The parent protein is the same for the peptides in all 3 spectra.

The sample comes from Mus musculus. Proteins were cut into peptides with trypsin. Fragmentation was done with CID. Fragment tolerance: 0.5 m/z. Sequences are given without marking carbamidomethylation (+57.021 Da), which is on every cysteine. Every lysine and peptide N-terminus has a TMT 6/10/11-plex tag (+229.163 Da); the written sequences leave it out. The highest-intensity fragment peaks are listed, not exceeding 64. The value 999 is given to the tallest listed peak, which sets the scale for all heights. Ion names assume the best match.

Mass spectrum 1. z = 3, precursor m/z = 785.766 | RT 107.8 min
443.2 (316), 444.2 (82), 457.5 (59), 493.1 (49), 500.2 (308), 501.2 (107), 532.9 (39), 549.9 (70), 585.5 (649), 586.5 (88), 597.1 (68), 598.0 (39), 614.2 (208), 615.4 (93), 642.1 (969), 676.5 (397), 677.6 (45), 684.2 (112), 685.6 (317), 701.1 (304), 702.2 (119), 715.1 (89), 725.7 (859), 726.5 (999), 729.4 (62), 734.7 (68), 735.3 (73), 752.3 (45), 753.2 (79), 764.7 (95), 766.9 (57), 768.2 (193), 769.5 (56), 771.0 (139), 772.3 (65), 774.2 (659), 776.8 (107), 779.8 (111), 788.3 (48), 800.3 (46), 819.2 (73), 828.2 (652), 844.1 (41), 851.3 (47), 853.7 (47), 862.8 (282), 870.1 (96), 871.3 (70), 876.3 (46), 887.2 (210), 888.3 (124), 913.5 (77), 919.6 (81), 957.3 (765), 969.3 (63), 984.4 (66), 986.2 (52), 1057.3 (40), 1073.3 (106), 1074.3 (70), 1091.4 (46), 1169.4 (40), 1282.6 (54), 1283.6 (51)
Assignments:
- y4, 443.2
- y4 13C, 444.2
- y5, 500.2
- y6, 614.2
- y6 13C, 615.4
- b11++, 642.1
- b12-H2O++, 676.5
- y7-NH3, 684.2
- b12++, 685.6
- y7, 701.1
- y7 13C, 702.2
- b13-H2O++, 725.7
- b5, 729.4
- precursor-H2O+++, 779.8
- y8, 788.3
- b6, 800.3
- b15++, 828.2
- y9, 887.2
- y9 13C, 888.3
- b7, 913.5
- b17-H2O++ or y19-NH3++, 919.6
- b18++, 957.3
- b8, 984.4
- y11, 1073.3
- y11 13C, 1074.3
- b11, 1282.6
- b11 13C, 1283.6
Candidates, best first:
1) LSAVEAIANAISVVSSNGPGNR (high, 99%)

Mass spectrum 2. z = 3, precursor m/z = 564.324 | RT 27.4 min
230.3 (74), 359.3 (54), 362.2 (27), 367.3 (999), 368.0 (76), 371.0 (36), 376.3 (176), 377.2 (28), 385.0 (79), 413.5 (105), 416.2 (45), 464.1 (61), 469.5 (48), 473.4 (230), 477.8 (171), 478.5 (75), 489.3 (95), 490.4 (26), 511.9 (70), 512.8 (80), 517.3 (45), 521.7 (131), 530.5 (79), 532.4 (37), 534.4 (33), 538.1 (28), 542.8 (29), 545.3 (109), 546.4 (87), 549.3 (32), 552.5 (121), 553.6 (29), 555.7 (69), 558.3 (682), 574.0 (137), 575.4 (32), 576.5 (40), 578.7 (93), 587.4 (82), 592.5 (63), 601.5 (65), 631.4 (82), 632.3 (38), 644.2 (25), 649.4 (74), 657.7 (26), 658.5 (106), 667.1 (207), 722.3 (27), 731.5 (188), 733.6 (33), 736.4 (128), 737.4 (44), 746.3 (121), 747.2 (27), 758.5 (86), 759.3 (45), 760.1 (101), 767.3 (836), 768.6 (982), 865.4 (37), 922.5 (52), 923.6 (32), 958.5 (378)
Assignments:
- y2++, 367.3
- y1, 376.3
- y1 13C, 377.2
- b6-H2O++, 413.5
- b2, 416.2
- y4++, 473.4
- a3, 517.3
- y5++, 530.5
- b3, 545.3
- precursor-H2O+++, 558.3
- y6++, 574.0
- b8++, 658.5
- y8++, 667.1
- y2, 733.6
- b5, 746.3
- b5 13C, 747.2
- b7, 958.5
Candidates, best first:
1) EGESNPDKK (high, 99%)

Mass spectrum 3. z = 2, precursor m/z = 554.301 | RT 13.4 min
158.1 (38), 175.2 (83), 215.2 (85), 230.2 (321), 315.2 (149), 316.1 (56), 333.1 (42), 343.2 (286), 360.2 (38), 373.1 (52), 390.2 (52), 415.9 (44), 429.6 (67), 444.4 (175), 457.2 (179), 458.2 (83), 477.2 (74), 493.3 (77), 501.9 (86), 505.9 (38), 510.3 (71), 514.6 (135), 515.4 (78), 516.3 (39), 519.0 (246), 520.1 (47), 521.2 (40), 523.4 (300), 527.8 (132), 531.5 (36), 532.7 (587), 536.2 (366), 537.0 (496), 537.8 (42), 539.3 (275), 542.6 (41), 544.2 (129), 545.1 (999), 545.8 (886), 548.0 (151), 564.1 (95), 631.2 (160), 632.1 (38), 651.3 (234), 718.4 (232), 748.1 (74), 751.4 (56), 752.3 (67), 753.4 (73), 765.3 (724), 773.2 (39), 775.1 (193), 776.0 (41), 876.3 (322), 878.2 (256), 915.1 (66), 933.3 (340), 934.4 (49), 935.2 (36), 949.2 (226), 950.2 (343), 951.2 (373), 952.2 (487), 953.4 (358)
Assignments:
- y1-NH3, 158.1
- y1, 175.2
- y2-NH3, 215.2
- a1, 315.2
- y3, 333.1
- b1, 343.2
- y4-NH3, 373.1
- y4, 390.2
- b2, 457.2
- y5, 477.2
- b3, 544.2
- precursor-H2O++, 545.1
- y6, 564.1
- b4, 631.2
- b4 13C, 632.1
- y7, 651.3
- b5, 718.4
- y8, 765.3
- b6, 775.1
- b6 13C, 776.0
- b7, 876.3
- b8, 933.3
- b8 13C, 934.4
Candidates, best first:
1) LNSSSGTGR (high, 99%)

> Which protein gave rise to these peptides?
E3 ubiquitin-protein ligase UBR5 (Ubr5, Q80TP3).